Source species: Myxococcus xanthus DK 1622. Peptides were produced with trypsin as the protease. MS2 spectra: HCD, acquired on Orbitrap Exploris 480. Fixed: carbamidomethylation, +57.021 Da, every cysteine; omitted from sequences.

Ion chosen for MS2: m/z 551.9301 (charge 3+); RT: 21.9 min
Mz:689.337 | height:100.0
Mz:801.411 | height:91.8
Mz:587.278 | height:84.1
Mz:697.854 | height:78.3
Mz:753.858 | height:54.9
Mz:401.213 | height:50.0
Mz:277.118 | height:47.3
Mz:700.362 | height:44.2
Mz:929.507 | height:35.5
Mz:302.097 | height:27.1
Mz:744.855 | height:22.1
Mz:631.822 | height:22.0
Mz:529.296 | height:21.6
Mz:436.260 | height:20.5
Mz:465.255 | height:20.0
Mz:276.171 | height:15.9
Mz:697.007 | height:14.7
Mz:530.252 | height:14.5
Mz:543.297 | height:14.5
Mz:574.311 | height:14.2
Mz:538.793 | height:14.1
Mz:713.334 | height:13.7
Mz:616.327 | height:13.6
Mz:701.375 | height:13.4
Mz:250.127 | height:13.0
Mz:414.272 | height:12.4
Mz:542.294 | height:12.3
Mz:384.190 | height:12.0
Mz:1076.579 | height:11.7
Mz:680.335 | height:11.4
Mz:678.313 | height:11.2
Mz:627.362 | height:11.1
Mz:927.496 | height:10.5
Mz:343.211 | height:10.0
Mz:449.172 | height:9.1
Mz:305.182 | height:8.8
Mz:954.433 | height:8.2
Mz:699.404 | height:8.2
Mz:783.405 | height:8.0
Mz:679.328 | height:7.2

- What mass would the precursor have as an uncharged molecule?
  It is 1652.768 Da, since (m/z − 1.00728) × 3 gives that value.

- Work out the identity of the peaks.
  internal FK at 276.171, b2 at 277.118, internal DDA at 302.097, y3-NH3 at 384.190, y3 at 401.213, y8²⁺ at 465.255, y4 at 530.252, y9²⁺ at 538.793, y10²⁺ at 574.311, y5 at 587.278, y11²⁺ at 631.822, y12-H2O²⁺ at 680.335, y12²⁺ at 689.337, y6 at 700.362, y13-H2O²⁺ at 744.855, y13²⁺ at 753.858, y7-H2O at 783.405, y7 at 801.411, y8 at 929.507, y9 at 1076.579

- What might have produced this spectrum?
  FEDDAFKTLGEPER (almost certain, 99%)

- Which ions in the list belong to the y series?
  y3, y4, y5, y6, y7, y8, y9, y10, y11, y12 and y13.

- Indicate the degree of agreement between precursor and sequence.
  theoretical_mz=551.9300; error=+0.2 ppm.

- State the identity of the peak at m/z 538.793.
  m/z 538.793 is identified as y9²⁺, representing the last 9 residues (FKTLGEPER), charge 2+.